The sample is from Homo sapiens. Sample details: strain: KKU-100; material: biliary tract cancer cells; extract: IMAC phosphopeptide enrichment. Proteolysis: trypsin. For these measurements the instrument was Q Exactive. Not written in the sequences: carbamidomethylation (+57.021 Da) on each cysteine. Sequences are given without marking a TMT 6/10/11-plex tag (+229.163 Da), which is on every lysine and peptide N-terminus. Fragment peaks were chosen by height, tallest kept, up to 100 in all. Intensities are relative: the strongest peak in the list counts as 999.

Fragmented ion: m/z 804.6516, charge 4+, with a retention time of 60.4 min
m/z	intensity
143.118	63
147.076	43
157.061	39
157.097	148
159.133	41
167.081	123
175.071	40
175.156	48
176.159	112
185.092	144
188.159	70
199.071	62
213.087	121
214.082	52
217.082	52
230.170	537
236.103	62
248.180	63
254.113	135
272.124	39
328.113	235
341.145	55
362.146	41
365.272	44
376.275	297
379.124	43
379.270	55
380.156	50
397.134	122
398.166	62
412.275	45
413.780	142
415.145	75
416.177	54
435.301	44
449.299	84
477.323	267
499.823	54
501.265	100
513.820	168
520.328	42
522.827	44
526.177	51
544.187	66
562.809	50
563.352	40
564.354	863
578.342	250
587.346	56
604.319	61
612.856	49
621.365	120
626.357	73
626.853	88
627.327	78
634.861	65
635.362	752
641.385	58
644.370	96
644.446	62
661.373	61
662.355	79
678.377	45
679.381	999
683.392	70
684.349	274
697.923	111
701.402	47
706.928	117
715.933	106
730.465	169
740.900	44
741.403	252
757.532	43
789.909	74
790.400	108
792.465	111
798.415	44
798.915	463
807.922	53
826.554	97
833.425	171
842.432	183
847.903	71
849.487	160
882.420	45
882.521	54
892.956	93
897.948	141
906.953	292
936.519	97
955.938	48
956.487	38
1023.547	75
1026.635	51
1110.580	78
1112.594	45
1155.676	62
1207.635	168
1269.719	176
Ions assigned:
376.28 → y1 +K
477.32 → y2 +T
564.35 → y3 +S
644.45 → b2 +GK
757.53 → b3 +L
379.27 → b3(2+)
562.81 → b6(2+) +S(+79.97)AE
627.33 → b7(2+) +E
684.35 → b8(2+) +N
847.90 → b11(2+) +PDD
955.94 → b13(2+) +SE
661.37 → y4-NH3
826.55 → b4-H3PO4
413.78 → b4-H3PO4(2+)
449.30 → b5-H3PO4(2+)
1026.64 → b6-H3PO4
513.82 → b6-H3PO4(2+)
1155.68 → b7-H3PO4
578.34 → b7-H3PO4(2+)
1269.72 → b8-H3PO4
635.36 → b8-H3PO4(2+)
741.40 → b10-H3PO4(2+)
798.92 → b11-H3PO4(2+)
842.43 → b12-H3PO4(2+)
882.42 → b12-H2O(2+)
906.95 → b13-H3PO4(2+)
956.49 → b14-H3PO4(2+)
147.08 → SS-CO internal
157.06 → SS-H2O internal
157.10 → PS-CO internal
167.08 → PS-H2O internal
175.07 → SS internal
185.09 → PS internal
199.07 → SE-H2O internal
213.09 → PD internal
217.08 → SE internal
254.11 → PSS-H2O internal
272.12 → PSS internal
328.11 → PDD internal
341.15 → ENP internal
415.15 → PDDS internal
416.18 → PSSSG internal
544.19 → PDDSE internal
230.17 → whole tag
Candidates, best first:
1) GKLS(+79.97)AEENPDDSEVPSSSGINSTK - very high
Elemental formula: C123[13C]12H223N31[15N]3O53P
Monoisotopic mass: 3214.5851 Da
Precursor mass error: -2.4 ppm
Intensity explained: 58%
Backbone bonds with an ion: 10 of 23
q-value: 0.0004
From protein: General transcription factor 3C polypeptide 3 (GTF3C3, Q9Y5Q9)
Location: 40-63
Species: Homo sapiens
Precursor neutral mass: 3214.577 Da
Order not fixed by the main ion series: G1-K2, S4-E6, P9-D11, S12-E13, V14-N21